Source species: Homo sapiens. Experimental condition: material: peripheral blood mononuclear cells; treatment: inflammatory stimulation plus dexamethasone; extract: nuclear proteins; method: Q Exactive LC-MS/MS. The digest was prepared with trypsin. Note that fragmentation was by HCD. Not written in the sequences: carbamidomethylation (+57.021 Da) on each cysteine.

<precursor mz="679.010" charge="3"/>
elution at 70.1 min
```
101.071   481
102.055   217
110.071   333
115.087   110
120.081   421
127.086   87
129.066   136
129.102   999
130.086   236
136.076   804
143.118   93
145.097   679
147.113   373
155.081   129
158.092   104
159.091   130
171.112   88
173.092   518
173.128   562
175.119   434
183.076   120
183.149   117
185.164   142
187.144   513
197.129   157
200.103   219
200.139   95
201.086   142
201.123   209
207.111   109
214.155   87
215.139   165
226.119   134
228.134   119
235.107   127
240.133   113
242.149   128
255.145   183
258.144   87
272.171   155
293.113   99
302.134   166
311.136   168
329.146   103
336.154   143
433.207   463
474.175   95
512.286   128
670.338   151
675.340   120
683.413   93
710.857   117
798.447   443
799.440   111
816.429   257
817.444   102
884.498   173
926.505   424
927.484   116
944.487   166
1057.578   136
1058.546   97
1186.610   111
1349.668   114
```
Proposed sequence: TAEAQ[+0.9840]LAYELQGAREQQK, likely; else TAEAQLAYELQGAREQQK selected as M+1, unlikely
From protein: Flotillin-2 (FLOT2, Q14254); Organism: Homo sapiens; Measured neutral mass: 2034.008 Da
Labelled peaks (first sequence):
```
101.071   481 <immonium Q>
102.055   217 <immonium E>
110.071   333 <n/a>
115.087   110 <n/a>
120.081   421 <n/a>
127.086   87 <n/a>
129.066   136 <n/a>
129.102   999 <y1-H2O>
130.086   236 <y1-NH3>
136.076   804 <immonium Y>
143.118   93 <n/a>
145.097   679 <a2>
147.113   373 <y1>
155.081   129 <b2-H2O>
158.092   104 <n/a>
159.091   130 <n/a>
171.112   88 <n/a>
173.092   518 <b2>
173.128   562 <n/a>
175.119   434 <n/a>
183.076   120 <n/a>
183.149   117 <n/a>
185.164   142 <n/a>
187.144   513 <n/a>
197.129   157 <n/a>
200.103   219 <n/a>
200.139   95 <n/a>
201.086   142 <n/a>
201.123   209 <n/a>
207.111   109 <n/a>
214.155   87 <n/a>
215.139   165 <n/a>
226.119   134 <n/a>
228.134   119 <n/a>
235.107   127 <n/a>
240.133   113 <n/a>
242.149   128 <n/a>
255.145   183 <n/a>
258.144   87 <y2-NH3>
272.171   155 <n/a>
293.113   99 <n/a>
302.134   166 <b3>
311.136   168 <n/a>
329.146   103 <n/a>
336.154   143 <n/a>
433.207   463 <n/a>
474.175   95 <n/a>
512.286   128 <n/a>
670.338   151 <n/a>
675.340   120 <y11^2>
683.413   93 <n/a>
710.857   117 <y12^2>
798.447   443 <n/a>
799.440   111 <n/a>
816.429   257 <y7>
817.444   102 <n/a>
884.498   173 <n/a>
926.505   424 <n/a>
927.484   116 <n/a>
944.487   166 <y8>
1057.578   136 <y9>
1058.546   97 <n/a>
1186.610   111 <y10>
1349.668   114 <y11>
```